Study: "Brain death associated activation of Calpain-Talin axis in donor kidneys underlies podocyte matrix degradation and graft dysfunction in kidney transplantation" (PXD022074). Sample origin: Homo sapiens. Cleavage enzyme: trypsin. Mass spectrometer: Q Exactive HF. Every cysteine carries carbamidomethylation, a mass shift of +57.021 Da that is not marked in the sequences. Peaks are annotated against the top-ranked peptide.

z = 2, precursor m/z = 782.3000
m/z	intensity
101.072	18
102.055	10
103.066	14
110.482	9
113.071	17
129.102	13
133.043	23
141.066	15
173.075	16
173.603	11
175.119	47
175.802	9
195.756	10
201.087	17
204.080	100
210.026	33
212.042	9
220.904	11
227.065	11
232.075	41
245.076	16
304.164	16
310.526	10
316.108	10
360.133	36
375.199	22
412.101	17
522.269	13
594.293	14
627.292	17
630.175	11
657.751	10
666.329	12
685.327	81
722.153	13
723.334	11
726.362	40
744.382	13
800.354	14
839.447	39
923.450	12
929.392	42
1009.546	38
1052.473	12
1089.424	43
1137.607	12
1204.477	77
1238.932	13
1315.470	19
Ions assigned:
y1+: 175.119
y2+: 304.164
y3+: 375.199
y4+: 522.269
y5+: 685.327
y6+: 800.354
y7+: 929.392
y8+: 1089.424
y9+: 1204.477
b2+: 232.075
b3+: 360.133
y10-NH3+: 1315.470
y10-H2O++: 657.751
a1+: 133.043
a2+: 204.080
AE internal: 201.087
ED-H2O internal: 227.065
ED internal: 245.076
immonium Q: 101.072
immonium E: 102.055
Possible peptides:
1) CAQDCEDYFAER [highly likely]
Modifications: only the fixed ones | Molecular formula: C63H90N18O25S2 | Calculated monoisotopic mass: 1562.5766 Da | Bonds covered: 10 of 11 | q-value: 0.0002 | Organism: Homo sapiens